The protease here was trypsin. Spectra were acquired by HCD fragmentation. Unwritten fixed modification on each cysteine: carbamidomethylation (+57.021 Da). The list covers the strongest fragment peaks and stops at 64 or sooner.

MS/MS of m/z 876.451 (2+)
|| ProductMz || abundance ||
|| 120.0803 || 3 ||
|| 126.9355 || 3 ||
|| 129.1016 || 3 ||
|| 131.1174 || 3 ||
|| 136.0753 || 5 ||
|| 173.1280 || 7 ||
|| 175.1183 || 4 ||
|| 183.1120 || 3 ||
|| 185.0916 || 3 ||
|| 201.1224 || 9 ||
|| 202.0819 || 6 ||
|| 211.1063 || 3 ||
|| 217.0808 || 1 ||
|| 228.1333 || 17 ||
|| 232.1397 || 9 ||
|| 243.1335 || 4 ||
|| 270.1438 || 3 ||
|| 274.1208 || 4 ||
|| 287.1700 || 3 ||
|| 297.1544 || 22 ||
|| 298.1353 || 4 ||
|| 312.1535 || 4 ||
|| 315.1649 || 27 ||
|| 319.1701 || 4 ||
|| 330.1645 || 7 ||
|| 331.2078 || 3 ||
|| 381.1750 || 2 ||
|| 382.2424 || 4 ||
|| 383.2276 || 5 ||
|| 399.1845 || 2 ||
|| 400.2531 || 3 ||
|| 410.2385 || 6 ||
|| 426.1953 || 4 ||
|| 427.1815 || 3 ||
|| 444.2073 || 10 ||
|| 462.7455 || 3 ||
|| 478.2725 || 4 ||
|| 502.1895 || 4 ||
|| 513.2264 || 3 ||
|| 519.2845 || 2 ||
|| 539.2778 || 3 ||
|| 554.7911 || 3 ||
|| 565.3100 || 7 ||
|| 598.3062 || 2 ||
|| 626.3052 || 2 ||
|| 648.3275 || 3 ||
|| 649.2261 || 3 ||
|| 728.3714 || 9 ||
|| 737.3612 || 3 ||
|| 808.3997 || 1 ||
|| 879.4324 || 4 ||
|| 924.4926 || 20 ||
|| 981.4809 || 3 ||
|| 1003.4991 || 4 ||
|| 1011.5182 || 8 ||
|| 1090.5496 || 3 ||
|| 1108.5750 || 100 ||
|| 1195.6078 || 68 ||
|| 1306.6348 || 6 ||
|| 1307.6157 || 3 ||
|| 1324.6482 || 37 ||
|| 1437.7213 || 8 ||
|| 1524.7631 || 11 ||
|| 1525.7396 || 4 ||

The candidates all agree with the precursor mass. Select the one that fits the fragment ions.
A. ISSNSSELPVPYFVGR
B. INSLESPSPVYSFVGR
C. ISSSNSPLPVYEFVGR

(B)
How many b and y ions match? 5 for A, 18 for B and 5 for C.

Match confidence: 0.99
Interpreted peaks: {"imm. F": 120.0803, "imm. Y": 136.0753, "int. SL-CO": 173.1280, "y1": 175.1183, "int. SL-H2O": 183.1120, "int. SP": 185.0916, "int. SL": 201.1224, "int. NS": 202.0819, "b2-NH3": 211.1063, "int. ES": 217.0808, "b2": 228.1333, "y2": 232.1397, "int. LE": 243.1335, "a3": 287.1700, "b3-H2O": 297.1544, "b3-NH3": 298.1353, "int. SLE-H2O": 312.1535, "b3": 315.1649, "int. SLE": 330.1645, "y3": 331.2078, "b4-H2O": 410.2385, "int. NSLE": 444.2073, "y8++": 462.7455, "y4": 478.2725, "b5-H2O": 539.2778, "y10++": 554.7911, "y5": 565.3100, "y11++": 598.3062, "y6": 728.3714, "y8": 924.4926, "y9": 1011.5182, "y10": 1108.5750, "y11": 1195.6078, "y12-H2O": 1306.6348, "y12-NH3": 1307.6157, "y12": 1324.6482, "y13": 1437.7213, "y14": 1524.7631}